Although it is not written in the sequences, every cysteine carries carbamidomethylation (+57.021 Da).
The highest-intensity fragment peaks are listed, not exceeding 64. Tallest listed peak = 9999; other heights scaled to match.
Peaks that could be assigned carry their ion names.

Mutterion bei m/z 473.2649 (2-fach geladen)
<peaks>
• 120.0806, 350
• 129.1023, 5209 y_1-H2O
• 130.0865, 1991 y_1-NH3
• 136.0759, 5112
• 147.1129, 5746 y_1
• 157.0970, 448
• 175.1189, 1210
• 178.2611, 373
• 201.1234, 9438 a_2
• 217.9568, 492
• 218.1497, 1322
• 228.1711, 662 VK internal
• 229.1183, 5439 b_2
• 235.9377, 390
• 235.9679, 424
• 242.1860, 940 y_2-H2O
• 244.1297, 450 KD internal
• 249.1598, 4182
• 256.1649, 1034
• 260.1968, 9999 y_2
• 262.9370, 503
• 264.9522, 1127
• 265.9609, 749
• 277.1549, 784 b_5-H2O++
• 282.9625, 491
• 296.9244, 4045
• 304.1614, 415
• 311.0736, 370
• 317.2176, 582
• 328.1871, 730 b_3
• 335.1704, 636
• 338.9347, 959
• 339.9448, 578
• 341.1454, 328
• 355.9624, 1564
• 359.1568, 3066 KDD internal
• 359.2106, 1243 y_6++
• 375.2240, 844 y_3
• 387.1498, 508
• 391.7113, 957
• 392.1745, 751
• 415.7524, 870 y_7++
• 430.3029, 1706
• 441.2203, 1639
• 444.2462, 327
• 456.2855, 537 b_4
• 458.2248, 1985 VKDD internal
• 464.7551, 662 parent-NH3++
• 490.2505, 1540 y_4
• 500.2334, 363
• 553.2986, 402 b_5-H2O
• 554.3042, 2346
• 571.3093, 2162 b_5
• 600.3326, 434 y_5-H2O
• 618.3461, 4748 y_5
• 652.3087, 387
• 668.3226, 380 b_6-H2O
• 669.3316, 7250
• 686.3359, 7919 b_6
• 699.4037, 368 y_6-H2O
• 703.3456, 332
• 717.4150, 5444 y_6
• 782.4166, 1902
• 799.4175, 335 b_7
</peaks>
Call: DLVKDDIK, 99%
Mods: none
Elemental formula: C41H72N10O15
Explained intensity: 62%
Bonds covered: 7 of 7
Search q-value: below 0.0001
Taxon: Mus musculus
Order taken from the database: none

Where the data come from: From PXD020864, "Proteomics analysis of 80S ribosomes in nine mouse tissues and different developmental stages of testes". The sample was obtained from Mus musculus. Conditions of this sample: material: kidney; time: adult; extract: 80S ribosome (monosome) proteins. Enzyme: trypsin. Peptides were fragmented with HCD and the spectra were recorded on Orbitrap Fusion Lumos.